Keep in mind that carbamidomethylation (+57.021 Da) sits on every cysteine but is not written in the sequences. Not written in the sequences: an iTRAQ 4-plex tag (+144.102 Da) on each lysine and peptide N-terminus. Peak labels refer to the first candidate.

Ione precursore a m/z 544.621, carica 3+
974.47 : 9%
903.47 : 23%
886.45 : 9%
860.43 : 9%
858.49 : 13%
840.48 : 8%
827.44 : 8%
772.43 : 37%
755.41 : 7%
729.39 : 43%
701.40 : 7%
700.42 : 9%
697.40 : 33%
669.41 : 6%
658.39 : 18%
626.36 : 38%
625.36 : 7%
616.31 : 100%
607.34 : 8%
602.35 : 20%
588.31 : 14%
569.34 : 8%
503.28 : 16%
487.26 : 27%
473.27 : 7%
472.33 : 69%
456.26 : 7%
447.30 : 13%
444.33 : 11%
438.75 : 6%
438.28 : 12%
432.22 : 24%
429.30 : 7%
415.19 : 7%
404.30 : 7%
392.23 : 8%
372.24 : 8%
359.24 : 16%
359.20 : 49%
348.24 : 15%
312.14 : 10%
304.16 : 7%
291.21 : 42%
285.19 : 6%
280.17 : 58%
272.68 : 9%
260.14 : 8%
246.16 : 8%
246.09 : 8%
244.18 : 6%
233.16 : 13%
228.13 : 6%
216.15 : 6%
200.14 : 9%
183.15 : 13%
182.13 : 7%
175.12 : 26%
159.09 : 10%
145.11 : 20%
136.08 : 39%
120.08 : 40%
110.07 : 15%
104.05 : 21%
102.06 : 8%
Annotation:
y1+	175.12
y2+	304.16
y3+	432.22
y5+	658.39
y6+	772.43
y7+	903.47
b1+	244.18
b2+	359.20
b3+	487.26
b4+	616.31
b5+	729.39
b6+	860.43
b7+	974.47
y3-NH3+	415.19
y6-NH3+	755.41
y7-NH3+	886.45
a4+	588.31
a5+	701.40
E immonium	102.06
M immonium	104.05
tag ion	145.11
Peptide call: VDQEIMNIIQER [99%]
Calculated monoisotopic mass: 1630.8470 Da; Explained intensity: 41%; Cleavages seen: 10 of 11; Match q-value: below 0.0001; Protein match: NADH dehydrogenase [ubiquinone] 1 beta subcomplex subunit 10 (Ndufb10, Q9DCS9); Protein positions: 98-109; Organism: Mus musculus

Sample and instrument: Sample species: Mus musculus. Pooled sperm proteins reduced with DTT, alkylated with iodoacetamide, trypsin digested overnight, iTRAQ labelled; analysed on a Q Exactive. Sample conditions: material: sperm; itraq mix: Cmtm4 knockout and wild type. Proteins were subjected to digestion with trypsin. The spectra were recorded on Q Exactive.